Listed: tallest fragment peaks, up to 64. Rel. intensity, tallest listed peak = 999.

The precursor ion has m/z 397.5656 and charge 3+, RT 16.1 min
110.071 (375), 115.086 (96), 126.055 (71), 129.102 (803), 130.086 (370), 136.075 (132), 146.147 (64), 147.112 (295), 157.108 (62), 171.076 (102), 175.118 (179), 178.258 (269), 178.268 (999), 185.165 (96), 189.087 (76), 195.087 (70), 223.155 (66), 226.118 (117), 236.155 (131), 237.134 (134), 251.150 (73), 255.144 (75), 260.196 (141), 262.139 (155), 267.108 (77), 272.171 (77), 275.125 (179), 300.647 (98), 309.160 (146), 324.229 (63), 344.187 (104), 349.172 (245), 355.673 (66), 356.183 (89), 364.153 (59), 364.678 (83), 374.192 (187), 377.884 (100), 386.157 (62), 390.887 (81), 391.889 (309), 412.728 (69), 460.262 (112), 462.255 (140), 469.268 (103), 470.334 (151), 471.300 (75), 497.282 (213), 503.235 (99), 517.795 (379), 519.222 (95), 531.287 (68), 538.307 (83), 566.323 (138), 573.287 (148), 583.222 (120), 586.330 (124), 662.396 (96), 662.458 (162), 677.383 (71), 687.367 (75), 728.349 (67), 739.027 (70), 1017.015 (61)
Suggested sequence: RPLGGGRPQPR, 99%
PTMs: none
Molecular formula: C50H87N21O13
Precursor error: -3.6 ppm
Share of listed intensity explained: 19%
Bond coverage: 7 of 10
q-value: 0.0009
Precursor neutral mass: 1189.675 Da
Fragment matches:
175.118	y(1)
272.171	y(2)
497.282	y(4)
412.728	y(8) 2+
469.268	y(9) 2+
517.795	y(10) 2+
538.307	b(6)
460.262	b(9) 2+
157.108	y(1)-H2O
255.144	y(2)-NH3
237.134	b(2)-NH3
677.383	b(7)-NH3
391.889	precursor-NH3 3+

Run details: Baboons were injected in the striatum with small or large alpha-synuclein proteopathic seeds purified from Parkinson's disease brains to study prion-like spreading in primates. Proteomics of the putamen (local) and entorhinal cortex (distant) was performed to assess temporal and spatial responses to seed injection. The sample: organism: Papio (baboon). The protease used was trypsin. Which instrument and fragmentation? Orbitrap Fusion Lumos and HCD.